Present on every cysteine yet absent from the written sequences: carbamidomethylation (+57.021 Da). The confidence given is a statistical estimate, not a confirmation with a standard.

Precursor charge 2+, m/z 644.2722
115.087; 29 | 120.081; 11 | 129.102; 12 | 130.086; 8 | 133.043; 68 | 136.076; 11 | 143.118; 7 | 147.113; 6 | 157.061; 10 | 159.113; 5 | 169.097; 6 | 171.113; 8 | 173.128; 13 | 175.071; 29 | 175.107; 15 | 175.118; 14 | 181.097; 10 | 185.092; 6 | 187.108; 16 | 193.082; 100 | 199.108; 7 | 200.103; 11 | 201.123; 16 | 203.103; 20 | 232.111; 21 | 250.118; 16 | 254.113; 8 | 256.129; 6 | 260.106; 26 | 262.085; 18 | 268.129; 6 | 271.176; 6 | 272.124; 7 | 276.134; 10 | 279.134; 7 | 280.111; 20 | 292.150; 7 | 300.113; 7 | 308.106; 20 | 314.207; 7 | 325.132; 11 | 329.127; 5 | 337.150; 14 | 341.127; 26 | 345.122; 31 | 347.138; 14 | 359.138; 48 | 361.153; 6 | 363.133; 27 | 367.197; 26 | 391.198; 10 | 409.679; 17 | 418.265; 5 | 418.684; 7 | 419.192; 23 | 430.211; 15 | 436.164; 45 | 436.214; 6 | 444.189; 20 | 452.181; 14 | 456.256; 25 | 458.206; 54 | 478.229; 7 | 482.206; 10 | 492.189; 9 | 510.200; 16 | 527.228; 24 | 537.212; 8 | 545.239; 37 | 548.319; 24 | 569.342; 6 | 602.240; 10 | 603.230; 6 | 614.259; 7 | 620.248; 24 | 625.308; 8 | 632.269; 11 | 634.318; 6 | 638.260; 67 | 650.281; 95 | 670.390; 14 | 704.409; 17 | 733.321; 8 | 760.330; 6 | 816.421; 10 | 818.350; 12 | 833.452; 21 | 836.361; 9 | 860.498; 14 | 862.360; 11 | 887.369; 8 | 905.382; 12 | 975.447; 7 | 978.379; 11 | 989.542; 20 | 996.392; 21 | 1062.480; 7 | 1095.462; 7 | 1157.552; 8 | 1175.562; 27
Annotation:
* 193.082 = y2
* 292.150 = y3
* 452.181 = y4
* 650.281 = y6
* 203.103 = b2
* 363.133 = b3
* 510.200 = b4
* 638.260 = b5
* 836.361 = b7
* 996.392 = b8
* 1095.462 = b9
* 175.071 = y2-H2O
* 632.269 = y6-H2O
* 760.330 = y7-H2O
* 185.092 = b2-H2O
* 345.122 = b3-H2O
* 492.189 = b4-H2O
* 620.248 = b5-H2O
* 818.350 = b7-H2O
* 978.379 = b8-H2O
* 175.107 = a2
* 482.206 = a4
* 329.127 = internal-CVS-H2O
* 341.127 = internal-PTC-H2O
* 347.138 = internal-CVS
* 359.138 = internal-PTC
* 361.153 = internal-TCV
* 436.164 = internal-CFQ
* 458.206 = internal-PTCV
* 537.212 = internal-TCFQ
* 545.239 = internal-PTCVS
* 120.081 = F immonium
* 133.043 = C(cam) immonium
Best hit: TTCFQPTCVSS (99%)
Chemical formula: C52H82N14O20S2
Calculated mass: 1286.5271 Da
Precursor mass error: +2.1 ppm
Explained intensity: 51%
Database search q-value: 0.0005
Specificity: one end was not made by the enzyme

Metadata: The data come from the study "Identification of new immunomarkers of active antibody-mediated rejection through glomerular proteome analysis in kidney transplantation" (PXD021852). The sample originates from Homo sapiens. Experimental condition: material: laser-microdissected glomeruli from FFPE kidney allograft biopsy. Proteolysis: trypsin. The data come from Orbitrap Fusion Lumos.